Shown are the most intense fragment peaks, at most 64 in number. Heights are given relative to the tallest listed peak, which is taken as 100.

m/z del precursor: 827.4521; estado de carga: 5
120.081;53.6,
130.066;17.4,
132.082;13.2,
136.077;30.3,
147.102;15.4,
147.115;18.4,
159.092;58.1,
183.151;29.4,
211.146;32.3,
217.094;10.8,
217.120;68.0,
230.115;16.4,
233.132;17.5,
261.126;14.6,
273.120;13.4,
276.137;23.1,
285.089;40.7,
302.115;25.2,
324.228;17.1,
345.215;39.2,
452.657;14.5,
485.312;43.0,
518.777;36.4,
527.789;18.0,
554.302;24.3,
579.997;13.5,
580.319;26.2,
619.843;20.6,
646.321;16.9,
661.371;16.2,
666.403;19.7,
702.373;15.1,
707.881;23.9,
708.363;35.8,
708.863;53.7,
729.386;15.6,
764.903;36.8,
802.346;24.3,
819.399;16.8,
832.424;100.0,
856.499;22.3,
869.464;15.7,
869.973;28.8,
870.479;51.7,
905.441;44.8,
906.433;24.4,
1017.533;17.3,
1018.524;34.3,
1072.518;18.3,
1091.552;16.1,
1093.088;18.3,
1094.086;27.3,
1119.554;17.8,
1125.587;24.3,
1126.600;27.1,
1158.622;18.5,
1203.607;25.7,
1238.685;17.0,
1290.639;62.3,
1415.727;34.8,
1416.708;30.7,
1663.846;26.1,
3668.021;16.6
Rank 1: ERLPGISETAAIFAGVDVTKEPIPIIPTVHYN[Deamidated]MGGIPTK
Confidence: moderate
Peak assignments: 120.081 is immonium F, 136.077 is immonium Y, 147.115 is y1, 276.137 is internal-FAG, 345.215 is y3, 518.777 is b10-18^2, 527.789 is b10^2, 554.302 is b11-18^2, 580.319 is y16^3, 619.843 is b12^2, 666.403 is b6, 708.363 is y13^2, 708.863 is y13^2 13C, 764.903 is y14^2, 869.973 is y16^2, 870.479 is y16^2 13C, 1093.088 is b21^2, 1125.587 is b11, 1238.685 is b12, 1415.727 is y13

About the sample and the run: The sample derives from Saccharomyces cerevisiae. Recorded for this sample: material: mitochondria; genotype: fmp40 deletion; method: Orbitrap Exploris 480, DDA positive mode. Digestion was done with trypsin. Precursors were fragmented using HCD.